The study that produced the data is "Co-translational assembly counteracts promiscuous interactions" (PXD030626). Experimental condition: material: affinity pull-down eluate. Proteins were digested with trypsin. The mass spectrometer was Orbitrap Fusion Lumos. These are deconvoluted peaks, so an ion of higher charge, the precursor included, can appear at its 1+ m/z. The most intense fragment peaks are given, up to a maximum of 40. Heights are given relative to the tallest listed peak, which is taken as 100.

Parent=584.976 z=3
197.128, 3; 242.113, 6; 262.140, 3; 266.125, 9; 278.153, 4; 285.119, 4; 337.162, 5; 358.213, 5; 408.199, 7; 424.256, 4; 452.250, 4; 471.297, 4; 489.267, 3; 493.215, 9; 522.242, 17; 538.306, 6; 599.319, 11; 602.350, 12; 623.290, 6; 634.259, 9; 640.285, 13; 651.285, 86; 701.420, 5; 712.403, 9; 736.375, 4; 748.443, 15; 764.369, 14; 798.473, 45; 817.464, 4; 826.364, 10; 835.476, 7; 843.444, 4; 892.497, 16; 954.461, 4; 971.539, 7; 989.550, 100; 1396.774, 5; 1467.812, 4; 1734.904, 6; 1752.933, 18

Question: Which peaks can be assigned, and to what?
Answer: y2 = 278.153 | y4 = 538.306 | y6 = 748.443 | y7 = 835.476 | y8 = 892.497 | y9 = 989.550 | b2 = 266.125 | b3 = 337.162 | b4 = 408.199 | b5 = 522.242 | b6 = 651.285 | b7 = 764.369 | y7-H2O = 817.464 | y9-H2O = 971.539 | b6-NH3 = 634.259 | a6 = 623.290 | a7 = 736.375 | internal-PGS = 242.113 | internal-PIF = 358.213 | internal-PGSPI = 452.250 | internal-PIFI = 471.297 | internal-PGSPIF = 599.319

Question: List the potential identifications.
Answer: HQAANEIPGSPIFIMK, 99%

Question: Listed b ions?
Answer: b2, b3, b4, b5, b6 and b7.

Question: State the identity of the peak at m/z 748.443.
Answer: The signal at m/z 748.443 corresponds to y6, namely the last 6 residues (PIFIMK), charge 1+.

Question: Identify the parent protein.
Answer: Acetyl-CoA carboxylase (ACC1, Q00955), residues 276 to 291.

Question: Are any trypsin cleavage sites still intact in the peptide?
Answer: No, none.